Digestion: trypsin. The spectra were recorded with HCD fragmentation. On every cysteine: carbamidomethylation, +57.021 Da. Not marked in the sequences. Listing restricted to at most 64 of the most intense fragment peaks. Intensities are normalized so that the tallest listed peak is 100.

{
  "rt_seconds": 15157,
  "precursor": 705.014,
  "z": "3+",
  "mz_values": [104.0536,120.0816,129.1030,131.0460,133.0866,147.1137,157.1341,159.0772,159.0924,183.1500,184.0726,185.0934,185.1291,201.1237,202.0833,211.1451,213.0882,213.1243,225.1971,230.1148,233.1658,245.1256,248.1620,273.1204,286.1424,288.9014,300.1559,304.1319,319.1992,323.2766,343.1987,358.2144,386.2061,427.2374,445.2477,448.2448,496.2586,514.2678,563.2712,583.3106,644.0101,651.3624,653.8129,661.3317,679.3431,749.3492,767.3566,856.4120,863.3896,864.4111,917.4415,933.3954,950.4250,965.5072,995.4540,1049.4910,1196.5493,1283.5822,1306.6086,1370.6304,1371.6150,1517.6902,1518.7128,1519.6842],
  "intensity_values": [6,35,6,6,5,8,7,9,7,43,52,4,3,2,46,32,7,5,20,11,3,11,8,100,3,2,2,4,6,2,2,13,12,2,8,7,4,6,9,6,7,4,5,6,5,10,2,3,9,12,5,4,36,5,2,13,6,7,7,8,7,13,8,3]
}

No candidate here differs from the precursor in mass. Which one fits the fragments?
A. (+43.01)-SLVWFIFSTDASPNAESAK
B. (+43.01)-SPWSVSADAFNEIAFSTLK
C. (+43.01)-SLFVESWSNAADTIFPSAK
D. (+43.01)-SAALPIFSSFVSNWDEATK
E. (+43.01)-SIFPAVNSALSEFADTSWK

Final answer: D, (+43.01)-SAALPIFSSFVSNWDEATK.

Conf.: 99%
Fragment ions: 273.1204 b3, 184.0726 b2-18, 202.0833 b2, 183.1500 internal-LP-28, 950.4250 y8, 120.0816 F immonium, 211.1451 internal-LP, 358.2144 internal-PIF, 1517.6902 y13, 1049.4910 y9, 864.4111 y15^2+, 386.2061 b4, 245.1256 a3, 749.3492 y6, 863.3896 y7, 563.2712 y5, 445.2477 internal-PIFS, 248.1620 y2, 147.1137 y1, 1370.6304 y12, 448.2448 y4, 157.1341 internal-AL-28, 159.0924 W immonium, 1283.5822 y11, 131.0460 b1, 319.1992 y3, 129.1030 y1-18, 1196.5493 y10, 679.3431 internal-PIFSSF, 933.3954 y8-17, 185.1291 internal-AL